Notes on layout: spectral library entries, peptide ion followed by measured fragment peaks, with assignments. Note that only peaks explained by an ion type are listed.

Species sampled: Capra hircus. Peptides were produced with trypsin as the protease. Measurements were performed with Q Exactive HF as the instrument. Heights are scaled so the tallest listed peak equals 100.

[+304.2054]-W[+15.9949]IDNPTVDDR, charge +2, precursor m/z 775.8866
112.09	6	imm R-NH3
158.09	12	y_1-NH3
175.12	100	y_1
199.11	4	internal PT
272.14	4	y_2-H2O
273.12	7	y_2-NH3
290.15	82	y_2
305.21	6	whole tag
388.15	4	y_3-NH3
405.17	7	y_3
507.28	12	b_1
528.23	5	internal PTVDD
620.37	4	b_2
685.31	8	y_6-NH3
702.34	17	y_6
735.40	5	b_3
798.37	6	y_7-H2O
799.36	13	y_7-NH3
816.39	57	y_7
849.44	4	b_4
931.41	18	y_8
1044.49	32	y_9
Confidence: 90%

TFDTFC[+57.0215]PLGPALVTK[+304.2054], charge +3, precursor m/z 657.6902
127.09	11	internal GP-CO
133.04	25	imm C(cam)
141.10	15	internal PA-CO
155.08	17	internal GP
169.10	33	internal PA
183.15	28	internal PL-CO
211.14	10	internal PL
217.08	12	internal DT
221.13	82	a_2
226.12	24	internal GPA
249.12	25	b_2
263.10	8	internal FD
268.17	14	internal PLG
282.18	15	internal PAL
339.20	7	internal LGPA
346.14	12	b_3-H2O
364.15	19	b_3
371.17	19	internal C[+57.0215]PL
428.20	7	internal C[+57.0215]PLG
436.25	14	internal PLGPA
447.19	8	b_4-H2O
451.31	61	y_1
465.20	12	b_4
524.18	5	internal DTFC[+57.0215]
549.34	8	internal PLGPAL
552.36	100	y_2
594.26	9	b_5-H2O
612.27	5	b_5
651.43	43	y_3
754.28	8	b_6-H2O
764.51	14	y_4
772.31	10	b_6
932.61	5	y_6
989.63	8	y_7
1021.44	8	b_9-H2O
1039.46	6	b_9
Confidence: 99%

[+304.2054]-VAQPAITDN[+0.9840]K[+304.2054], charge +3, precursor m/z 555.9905
101.07	22	imm Q
169.10	31	internal PA
200.10	6	internal AQ
282.18	4	internal PAI
305.21	22	whole tag
376.29	6	a_1
404.28	67	b_1
447.32	4	a_2
451.31	47	y_1
475.32	54	b_2
566.34	30	y_2
575.38	6	a_3
603.37	100	b_3
681.37	13	y_3
771.46	25	b_5
782.42	15	y_4
895.51	5	y_5
Confidence: 99%